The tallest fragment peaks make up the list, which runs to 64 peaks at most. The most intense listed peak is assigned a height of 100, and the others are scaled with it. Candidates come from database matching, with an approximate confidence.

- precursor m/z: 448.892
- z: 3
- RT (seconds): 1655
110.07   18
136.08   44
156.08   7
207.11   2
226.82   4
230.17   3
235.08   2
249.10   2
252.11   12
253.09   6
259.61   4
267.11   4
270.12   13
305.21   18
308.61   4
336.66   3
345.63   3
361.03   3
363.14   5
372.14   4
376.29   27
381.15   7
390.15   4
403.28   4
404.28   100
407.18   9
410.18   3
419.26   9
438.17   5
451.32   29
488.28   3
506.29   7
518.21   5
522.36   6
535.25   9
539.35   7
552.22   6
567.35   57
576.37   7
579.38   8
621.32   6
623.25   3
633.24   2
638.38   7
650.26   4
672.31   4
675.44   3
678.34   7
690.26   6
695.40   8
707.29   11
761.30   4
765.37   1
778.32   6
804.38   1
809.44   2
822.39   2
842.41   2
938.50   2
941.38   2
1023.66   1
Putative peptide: (tmtpro)-VYAGNEHNH
Posterior probability: 0.99
Alternatives: none
Modifications: a TMTpro tag on the N-terminus
Molecular formula: C52[13C]7H86N16[15N]2O18
Monoisotopic mass: 1343.6543 Da
Intensity explained: 73%
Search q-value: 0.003
Peptide ends: one end was not made by the enzyme
Explained peaks:
* 110.07 = imm H
* 136.08 = imm Y
* 156.08 = y1
* 249.10 = internal-EH-H2O
* 252.11 = y2-H2O
* 253.09 = y2-NH3
* 259.61 = y4-H2O 2+
* 267.11 = internal-EH
* 270.12 = y2
* 305.21 = whole tag
* 345.63 = y6-NH3 2+
* 376.29 = a1
* 381.15 = y7-NH3 2+
* 390.15 = y3-NH3
* 404.28 = b1
* 407.18 = y3
* 438.17 = internal-GNEH
* 518.21 = y4-H2O
* 539.35 = a2
* 567.35 = b2
* 633.24 = y5-NH3
* 638.38 = b3
* 650.26 = y5
* 690.26 = y6-NH3
* 695.40 = b4
* 707.29 = y6
* 761.30 = y7-NH3
* 778.32 = y7
* 809.44 = b5
* 938.50 = b6
* 941.38 = y8

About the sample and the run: Digested with trypsin. Mass spectrometer: Orbitrap Fusion Lumos.